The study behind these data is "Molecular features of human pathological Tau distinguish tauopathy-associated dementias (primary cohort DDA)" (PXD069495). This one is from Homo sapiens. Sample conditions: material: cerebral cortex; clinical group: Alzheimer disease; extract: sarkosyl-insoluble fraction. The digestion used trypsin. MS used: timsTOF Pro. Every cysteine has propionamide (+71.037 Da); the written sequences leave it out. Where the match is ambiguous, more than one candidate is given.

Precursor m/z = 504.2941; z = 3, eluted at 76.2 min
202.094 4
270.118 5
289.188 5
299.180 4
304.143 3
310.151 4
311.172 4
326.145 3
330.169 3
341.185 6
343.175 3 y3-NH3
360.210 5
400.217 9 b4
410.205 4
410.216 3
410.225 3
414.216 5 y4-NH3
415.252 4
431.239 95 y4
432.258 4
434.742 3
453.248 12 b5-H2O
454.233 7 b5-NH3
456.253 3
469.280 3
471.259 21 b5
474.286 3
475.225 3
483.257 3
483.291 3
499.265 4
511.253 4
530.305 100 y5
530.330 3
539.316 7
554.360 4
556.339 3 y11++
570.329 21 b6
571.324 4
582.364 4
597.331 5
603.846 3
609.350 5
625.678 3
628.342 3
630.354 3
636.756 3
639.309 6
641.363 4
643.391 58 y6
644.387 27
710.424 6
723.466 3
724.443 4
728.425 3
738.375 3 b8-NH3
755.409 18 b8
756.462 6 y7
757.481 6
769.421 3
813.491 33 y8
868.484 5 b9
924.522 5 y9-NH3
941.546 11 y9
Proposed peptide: SALQAVQGLLVAQGR
Certainty: confident, 99%
Competing matches: n/a
Calculated mass: 1509.8627 Da | Matched intensity: 67% | Bonds covered: 8 of 14 | Protein: Angiotensinogen (AGT, P01019) | Location: 173-187 | Precursor neutral mass: 1509.860 Da | Order not shown by the fragments: S1-Q4, A12-R15